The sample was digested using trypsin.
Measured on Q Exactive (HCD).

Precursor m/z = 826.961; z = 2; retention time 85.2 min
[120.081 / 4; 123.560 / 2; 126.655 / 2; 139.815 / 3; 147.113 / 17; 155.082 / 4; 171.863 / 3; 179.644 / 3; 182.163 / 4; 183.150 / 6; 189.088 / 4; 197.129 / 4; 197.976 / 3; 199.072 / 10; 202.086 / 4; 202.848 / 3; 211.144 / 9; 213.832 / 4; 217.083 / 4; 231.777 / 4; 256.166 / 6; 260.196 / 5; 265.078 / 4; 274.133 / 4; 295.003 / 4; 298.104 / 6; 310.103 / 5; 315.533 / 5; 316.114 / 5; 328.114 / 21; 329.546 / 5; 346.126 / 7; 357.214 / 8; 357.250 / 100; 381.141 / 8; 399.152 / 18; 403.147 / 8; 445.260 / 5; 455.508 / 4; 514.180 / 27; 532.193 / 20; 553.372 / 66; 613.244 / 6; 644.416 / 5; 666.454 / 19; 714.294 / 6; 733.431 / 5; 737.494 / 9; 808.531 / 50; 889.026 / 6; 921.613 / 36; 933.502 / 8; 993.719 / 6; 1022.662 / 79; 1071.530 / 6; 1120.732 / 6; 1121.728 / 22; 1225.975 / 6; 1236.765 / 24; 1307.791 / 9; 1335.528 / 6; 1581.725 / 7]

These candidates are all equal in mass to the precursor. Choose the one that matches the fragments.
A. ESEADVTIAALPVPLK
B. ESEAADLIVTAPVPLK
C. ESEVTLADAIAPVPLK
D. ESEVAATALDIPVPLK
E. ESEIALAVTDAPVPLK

The answer is A. The number of matched b and y ions is 15 for A, 8 for B, 9 for C, 8 for D and 7 for E.

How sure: 99%
Ion assignments: {"147.113": "y1", "183.150": "int LP-CO", "189.088": "a2", "197.129": "int PV", "199.072": "b2-H2O", "211.144": "int LP", "217.083": "b2", "256.166": "int IAA", "260.196": "y2", "298.104": "int EAD-H2O", "316.114": "int EAD", "328.114": "b3-H2O", "346.126": "b3", "357.214": "int TIAA", "357.250": "y3", "399.152": "b4-H2O", "403.147": "int SEAD", "514.180": "b5-H2O", "532.193": "b5", "553.372": "y5", "613.244": "b6-H2O", "666.454": "y6", "714.294": "b7-H2O", "737.494": "y7", "808.531": "y8", "921.613": "y9", "1022.662": "y10", "1121.728": "y11", "1236.765": "y12", "1307.791": "y13"}